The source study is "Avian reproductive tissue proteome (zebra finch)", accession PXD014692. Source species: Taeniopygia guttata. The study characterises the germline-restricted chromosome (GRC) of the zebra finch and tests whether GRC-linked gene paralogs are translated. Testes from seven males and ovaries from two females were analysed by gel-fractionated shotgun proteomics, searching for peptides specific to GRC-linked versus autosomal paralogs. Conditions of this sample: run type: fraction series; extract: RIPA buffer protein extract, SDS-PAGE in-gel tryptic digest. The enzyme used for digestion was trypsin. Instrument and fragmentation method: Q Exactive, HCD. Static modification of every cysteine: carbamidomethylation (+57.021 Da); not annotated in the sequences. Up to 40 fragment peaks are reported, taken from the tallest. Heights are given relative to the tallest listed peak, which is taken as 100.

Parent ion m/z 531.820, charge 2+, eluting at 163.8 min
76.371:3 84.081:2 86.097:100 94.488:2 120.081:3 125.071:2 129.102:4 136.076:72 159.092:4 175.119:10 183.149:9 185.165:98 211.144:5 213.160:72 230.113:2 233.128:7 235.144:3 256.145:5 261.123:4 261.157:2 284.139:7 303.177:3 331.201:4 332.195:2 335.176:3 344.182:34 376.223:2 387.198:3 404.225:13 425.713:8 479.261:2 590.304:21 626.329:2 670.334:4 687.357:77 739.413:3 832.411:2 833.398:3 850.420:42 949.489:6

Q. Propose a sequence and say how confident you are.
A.
  LPILFFANK: high, 99%

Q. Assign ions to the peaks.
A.
84.08 → imm(K-NH3)
86.10 → imm(L/I)
120.08 → imm(F)
129.10 → y1-H2O
183.15 → a2
211.14 → b2
261.16 → y2
332.20 → y3
479.26 → y4
626.33 → y5
739.41 → y6

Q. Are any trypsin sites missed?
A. No missed cleavages.

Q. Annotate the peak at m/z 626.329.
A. m/z 626.329 is due to y5, that is, the last 5 residues (FFANK), charge 1+.

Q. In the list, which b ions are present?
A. b2.

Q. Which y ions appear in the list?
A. y2, y3, y4, y5 and y6.